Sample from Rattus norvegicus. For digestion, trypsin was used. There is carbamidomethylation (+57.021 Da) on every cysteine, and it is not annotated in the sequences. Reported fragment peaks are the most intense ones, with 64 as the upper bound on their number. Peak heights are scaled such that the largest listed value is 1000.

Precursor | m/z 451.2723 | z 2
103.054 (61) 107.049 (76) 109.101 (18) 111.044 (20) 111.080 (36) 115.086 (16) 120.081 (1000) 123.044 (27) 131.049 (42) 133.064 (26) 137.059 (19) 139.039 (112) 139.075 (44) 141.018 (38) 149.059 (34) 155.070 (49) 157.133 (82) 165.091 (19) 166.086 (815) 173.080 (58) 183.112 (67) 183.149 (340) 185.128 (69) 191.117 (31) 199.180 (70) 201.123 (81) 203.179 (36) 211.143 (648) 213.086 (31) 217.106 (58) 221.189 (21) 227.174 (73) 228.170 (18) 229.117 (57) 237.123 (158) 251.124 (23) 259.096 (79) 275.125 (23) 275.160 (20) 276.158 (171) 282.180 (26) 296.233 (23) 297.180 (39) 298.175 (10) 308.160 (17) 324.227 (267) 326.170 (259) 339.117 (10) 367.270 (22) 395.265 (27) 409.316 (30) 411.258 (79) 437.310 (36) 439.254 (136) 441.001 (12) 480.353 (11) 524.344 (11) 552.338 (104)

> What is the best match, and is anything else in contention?
LDPLIIAF (98%)

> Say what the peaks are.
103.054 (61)[?] 107.049 (76)[?] 109.101 (18)[?] 111.044 (20)[?] 111.080 (36)[?] 115.086 (16)[?] 120.081 (1000)[imm F] 123.044 (27)[?] 131.049 (42)[?] 133.064 (26)[?] 137.059 (19)[?] 139.039 (112)[?] 139.075 (44)[?] 141.018 (38)[?] 149.059 (34)[?] 155.070 (49)[?] 157.133 (82)[internal IA-28] 165.091 (19)[?] 166.086 (815)[y1] 173.080 (58)[?] 183.112 (67)[?] 183.149 (340)[internal PL-28] 185.128 (69)[internal IA] 191.117 (31)[?] 199.180 (70)[internal LI-28] 201.123 (81)[a2] 203.179 (36)[?] 211.143 (648)[internal PL] 213.086 (31)[internal DP] 217.106 (58)[?] 221.189 (21)[?] 227.174 (73)[internal LI] 228.170 (18)[?] 229.117 (57)[b2] 237.123 (158)[y2] 251.124 (23)[?] 259.096 (79)[?] 275.125 (23)[?] 275.160 (20)[?] 276.158 (171)[?] 282.180 (26)[?] 296.233 (23)[?] 297.180 (39)[?] 298.175 (10)[a3] 308.160 (17)[b3-18] 324.227 (267)[internal PLI] 326.170 (259)[b3] 339.117 (10)[?] 367.270 (22)[?] 395.265 (27)[?] 409.316 (30)[?] 411.258 (79)[a4] 437.310 (36)[internal PLII] 439.254 (136)[b4] 441.001 (12)[?] 480.353 (11)[?] 524.344 (11)[a5] 552.338 (104)[b5]

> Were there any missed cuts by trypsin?
Zero.

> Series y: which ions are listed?
y1 and y2.